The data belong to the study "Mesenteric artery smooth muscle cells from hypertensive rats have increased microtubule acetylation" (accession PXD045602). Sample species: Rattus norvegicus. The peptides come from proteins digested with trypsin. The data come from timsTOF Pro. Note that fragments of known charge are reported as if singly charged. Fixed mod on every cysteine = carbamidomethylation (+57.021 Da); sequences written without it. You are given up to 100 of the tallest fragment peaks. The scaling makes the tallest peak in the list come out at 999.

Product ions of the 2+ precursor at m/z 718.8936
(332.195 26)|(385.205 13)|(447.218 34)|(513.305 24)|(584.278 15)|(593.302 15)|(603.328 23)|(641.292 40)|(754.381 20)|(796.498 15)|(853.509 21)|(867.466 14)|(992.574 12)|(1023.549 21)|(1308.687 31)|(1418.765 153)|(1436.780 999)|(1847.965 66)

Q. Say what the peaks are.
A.
y4 332.20
y5 447.22
y6 584.28
y7 641.29
y8 754.38
y9 867.47
y11 1023.55
y14 1308.69
b5 513.31
b8 796.50
b9 853.51
precursor 1436.78

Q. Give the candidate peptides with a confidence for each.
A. KGEVVGLLGHN(deam)GAGK [near certain, 98%]